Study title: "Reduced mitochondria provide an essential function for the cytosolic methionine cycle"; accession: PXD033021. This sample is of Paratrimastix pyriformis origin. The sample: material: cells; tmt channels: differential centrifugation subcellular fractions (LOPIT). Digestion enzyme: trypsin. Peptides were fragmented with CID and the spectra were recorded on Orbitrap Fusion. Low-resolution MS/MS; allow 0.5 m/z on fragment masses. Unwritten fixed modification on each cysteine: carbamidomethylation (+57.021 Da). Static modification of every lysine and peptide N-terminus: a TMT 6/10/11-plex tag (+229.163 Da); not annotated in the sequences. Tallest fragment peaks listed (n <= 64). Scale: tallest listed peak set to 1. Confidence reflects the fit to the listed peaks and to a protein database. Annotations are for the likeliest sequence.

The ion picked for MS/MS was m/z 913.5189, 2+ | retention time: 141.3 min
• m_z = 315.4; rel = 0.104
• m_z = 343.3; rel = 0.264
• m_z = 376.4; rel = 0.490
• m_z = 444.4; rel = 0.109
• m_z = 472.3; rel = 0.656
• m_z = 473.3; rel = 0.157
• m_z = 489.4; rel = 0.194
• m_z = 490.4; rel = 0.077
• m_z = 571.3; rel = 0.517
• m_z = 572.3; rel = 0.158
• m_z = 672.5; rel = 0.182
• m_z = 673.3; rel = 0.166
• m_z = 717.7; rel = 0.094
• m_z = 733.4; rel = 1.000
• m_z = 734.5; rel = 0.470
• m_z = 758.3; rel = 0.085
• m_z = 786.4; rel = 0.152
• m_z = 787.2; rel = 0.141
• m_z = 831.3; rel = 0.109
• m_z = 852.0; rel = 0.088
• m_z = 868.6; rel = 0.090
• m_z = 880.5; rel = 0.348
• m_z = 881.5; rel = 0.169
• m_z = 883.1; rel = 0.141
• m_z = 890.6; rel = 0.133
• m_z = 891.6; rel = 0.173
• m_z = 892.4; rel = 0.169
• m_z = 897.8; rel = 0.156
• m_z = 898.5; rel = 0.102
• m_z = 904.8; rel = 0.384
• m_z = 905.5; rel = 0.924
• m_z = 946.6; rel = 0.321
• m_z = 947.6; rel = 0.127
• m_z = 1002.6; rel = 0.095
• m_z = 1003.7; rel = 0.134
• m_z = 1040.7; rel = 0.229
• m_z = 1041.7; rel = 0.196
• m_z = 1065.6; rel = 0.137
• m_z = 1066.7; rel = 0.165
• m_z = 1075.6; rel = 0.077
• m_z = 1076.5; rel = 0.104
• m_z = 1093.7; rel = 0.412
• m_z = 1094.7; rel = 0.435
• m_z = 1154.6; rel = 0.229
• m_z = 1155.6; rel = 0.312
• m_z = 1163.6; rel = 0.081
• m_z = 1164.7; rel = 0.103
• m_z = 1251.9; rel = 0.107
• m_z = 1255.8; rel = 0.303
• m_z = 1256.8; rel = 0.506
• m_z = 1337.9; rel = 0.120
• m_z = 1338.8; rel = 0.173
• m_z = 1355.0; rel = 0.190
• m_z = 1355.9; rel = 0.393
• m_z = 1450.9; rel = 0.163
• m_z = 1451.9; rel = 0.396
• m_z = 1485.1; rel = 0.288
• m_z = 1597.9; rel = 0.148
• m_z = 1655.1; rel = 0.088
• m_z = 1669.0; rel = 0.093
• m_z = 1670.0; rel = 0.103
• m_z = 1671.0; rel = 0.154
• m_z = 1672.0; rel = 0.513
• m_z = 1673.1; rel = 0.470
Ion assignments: y1 (376.4), y2 (489.4), y4 (733.4), y5 (880.5), y6 (1040.7), y7 (1154.6), y8 (1255.8), b1 (343.3), b2 (472.3), b3 (571.3), b4 (672.5), b5 (786.4), b6 (946.6), b7 (1093.7), b10 (1450.9), b7-H2O (1075.6), b7-NH3 (1076.5), a1 (315.4), a2 (444.4), a7 (1065.6), b9 or y9-NH3 (1337.9), precursor-H2O²⁺ (904.8), b2 M+1 (473.3), y2 M+1 (490.4), b3 M+1 (572.3), y4 M+1 (734.5), y5 M+1 (881.5), b6 M+1 (947.6)
Best hit: LEVTNCFPFLK
Confidence: 0.99
Runners-up: none
PTMs: only the fixed ones
Calculated monoisotopic mass: 1825.0214 Da
Precursor mass error: +1.0 ppm
Bond coverage: 9 of 10
Observed mass: 1825.023 Da
Stretches of unproven order: P8-F9